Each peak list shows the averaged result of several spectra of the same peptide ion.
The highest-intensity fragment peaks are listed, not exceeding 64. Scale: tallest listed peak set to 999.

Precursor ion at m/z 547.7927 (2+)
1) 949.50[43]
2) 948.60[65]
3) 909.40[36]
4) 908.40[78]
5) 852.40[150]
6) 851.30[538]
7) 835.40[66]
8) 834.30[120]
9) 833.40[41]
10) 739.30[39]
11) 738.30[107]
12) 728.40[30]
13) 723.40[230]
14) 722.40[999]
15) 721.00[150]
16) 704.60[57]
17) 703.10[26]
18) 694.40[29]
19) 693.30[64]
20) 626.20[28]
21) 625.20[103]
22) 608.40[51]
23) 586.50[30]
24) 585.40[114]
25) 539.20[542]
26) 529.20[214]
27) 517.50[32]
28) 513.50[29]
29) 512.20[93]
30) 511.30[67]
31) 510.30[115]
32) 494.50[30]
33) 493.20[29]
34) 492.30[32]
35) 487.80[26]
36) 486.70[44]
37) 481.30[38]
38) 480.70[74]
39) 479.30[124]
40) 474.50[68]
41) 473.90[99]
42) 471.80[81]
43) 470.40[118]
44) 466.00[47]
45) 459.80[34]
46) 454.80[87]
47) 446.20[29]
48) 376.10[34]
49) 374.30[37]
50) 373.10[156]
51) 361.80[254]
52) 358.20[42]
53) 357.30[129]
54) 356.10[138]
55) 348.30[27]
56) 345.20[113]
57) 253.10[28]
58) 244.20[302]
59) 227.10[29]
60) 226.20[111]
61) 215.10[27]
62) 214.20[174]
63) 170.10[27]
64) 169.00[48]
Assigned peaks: y2 (244.20), y4 (470.40), y5 (585.40), y6 (722.40), y6^2+ (361.80), y7 (908.40), y7^2+ (454.80), b2 (373.10), b3 (510.30), b4 (625.20), b5 (738.30), b6 (851.30), b7 (948.60), y2-18 (226.20), b3-18 (492.30), b6-18 (833.40), a2 (345.20), parent-18^2+ (539.20), b2 isotope (374.30), y5 isotope (586.50), b4 isotope (626.20), y6 isotope (723.40), b5 isotope (739.30), b6 isotope (852.40), y7 isotope (909.40), b7 isotope (949.50)
Possible identities:
  WWHDIIPK: 0.99
Calculated mass: 1093.5709 Da; From protein: Probable acetyl-coenzyme A synthetase (SPCC191.02c, P78773); Position in protein: 245-252

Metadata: Sample species: Schizosaccharomyces pombe. Fragment ions were generated by CID. Fragments were measured at unit resolution, so match them within 0.5 m/z.